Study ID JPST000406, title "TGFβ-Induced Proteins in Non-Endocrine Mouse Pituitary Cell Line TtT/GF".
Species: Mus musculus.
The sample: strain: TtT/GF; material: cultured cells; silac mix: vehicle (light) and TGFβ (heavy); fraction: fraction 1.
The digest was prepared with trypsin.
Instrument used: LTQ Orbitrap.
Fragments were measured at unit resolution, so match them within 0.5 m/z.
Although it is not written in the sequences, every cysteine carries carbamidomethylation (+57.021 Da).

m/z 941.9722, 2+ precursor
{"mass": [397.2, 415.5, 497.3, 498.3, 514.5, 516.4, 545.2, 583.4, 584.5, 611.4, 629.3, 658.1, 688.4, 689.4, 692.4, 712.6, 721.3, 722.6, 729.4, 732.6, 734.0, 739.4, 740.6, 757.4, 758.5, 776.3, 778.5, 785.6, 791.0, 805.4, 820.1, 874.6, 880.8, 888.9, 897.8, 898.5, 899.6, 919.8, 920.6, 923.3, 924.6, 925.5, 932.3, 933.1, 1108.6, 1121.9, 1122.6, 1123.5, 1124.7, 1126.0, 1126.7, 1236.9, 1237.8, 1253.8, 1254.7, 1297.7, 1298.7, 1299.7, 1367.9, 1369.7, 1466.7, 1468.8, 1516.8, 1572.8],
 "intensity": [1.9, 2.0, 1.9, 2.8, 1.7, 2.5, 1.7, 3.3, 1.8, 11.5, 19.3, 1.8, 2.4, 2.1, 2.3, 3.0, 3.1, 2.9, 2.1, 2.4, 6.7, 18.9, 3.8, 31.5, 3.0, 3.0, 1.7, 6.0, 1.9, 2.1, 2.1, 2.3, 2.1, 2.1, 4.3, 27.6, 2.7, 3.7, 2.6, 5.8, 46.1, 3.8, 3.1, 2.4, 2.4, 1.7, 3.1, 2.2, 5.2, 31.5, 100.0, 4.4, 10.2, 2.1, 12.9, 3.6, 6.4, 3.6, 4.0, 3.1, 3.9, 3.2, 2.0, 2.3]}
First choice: GDLETLQPGDDVEFTIK[+6.0201], probability 90%
PTMs: a heavy SILAC label on K17
Formula: C76[13C]6H129N19O31
Matched intensity: 50%
Bond coverage: 6 of 16
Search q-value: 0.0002
From protein: Cold shock domain-containing protein E1 (Csde1, Q91W50)
Organism: Mus musculus
Measured neutral mass: 1881.930 Da
Residues the ladder does not order: G1-E4, P8-E13, T15-K17
Matched peaks:
b4-H2O 397.2
b5-H2O 498.3
y4 514.5
b5 516.4
b6-H2O 611.4
b6 629.3
a7 729.4
b7-H2O 739.4
b7 757.4
b7 M+1 758.5
y10-H2O 1108.6
y10 1126.7
y11-NH3 1237.8
y11 1254.7
y12 1367.9
b13 1369.7
y13 1468.8
b14 1516.8